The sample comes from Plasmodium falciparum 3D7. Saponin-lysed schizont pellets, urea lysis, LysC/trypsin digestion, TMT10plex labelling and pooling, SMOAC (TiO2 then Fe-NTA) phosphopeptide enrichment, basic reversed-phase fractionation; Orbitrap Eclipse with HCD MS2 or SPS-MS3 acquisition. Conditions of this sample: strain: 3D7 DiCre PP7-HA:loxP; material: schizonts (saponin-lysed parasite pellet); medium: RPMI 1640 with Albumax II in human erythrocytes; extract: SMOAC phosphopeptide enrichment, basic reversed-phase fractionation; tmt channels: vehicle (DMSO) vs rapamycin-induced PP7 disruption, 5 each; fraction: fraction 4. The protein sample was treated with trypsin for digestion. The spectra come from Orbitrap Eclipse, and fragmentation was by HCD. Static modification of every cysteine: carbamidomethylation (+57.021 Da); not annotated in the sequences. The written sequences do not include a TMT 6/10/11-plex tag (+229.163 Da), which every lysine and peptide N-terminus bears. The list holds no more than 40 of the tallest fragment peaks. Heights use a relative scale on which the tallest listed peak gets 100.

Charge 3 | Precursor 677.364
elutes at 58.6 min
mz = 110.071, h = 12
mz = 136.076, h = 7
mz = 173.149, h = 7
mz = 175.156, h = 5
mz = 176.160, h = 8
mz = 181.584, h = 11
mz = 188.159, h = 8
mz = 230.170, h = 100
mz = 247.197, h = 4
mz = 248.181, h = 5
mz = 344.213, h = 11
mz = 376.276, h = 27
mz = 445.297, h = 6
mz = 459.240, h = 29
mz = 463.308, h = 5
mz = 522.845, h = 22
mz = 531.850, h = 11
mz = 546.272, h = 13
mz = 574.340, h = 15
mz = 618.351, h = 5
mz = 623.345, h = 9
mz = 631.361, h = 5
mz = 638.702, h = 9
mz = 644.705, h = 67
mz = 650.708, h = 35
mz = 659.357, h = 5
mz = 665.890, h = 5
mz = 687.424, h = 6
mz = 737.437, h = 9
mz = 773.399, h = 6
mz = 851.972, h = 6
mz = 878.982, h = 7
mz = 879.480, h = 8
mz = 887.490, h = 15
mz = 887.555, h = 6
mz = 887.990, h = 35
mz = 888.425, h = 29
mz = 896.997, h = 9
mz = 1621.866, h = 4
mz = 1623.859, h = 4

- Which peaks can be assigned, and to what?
  * 376.276 = y1 +K
* 344.213 = b1 +N
* 459.240 = b2 +D
* 546.272 = b3 +S
* 659.357 = b4 +I
* 773.399 = b5 +N
* 888.425 = b6 +D
* 623.345 = b7++ +K
* 445.297 = y2-H3PO4
* 574.340 = y3-H3PO4
* 687.424 = y4-H3PO4
* 522.845 = y5-H3PO4++
* 737.437 = y9-H3PO4++
* 631.361 = a4
* 644.705 = p-H3PO4+++
* 230.170 = tag ion

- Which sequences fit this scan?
  #1 NDSINDKIES(ph)K 99%

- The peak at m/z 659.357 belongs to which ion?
  The annotation at m/z 659.357 is b4, which stands for the first 4 residues (NDSI), charge 1+.

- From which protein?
  Uncharacterized protein (PF3D7_1312800, Q8IEJ4), residues 1721 to 1731.

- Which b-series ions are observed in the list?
  b1, b2, b3, b4, b5, b6 and b7.

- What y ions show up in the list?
  y1.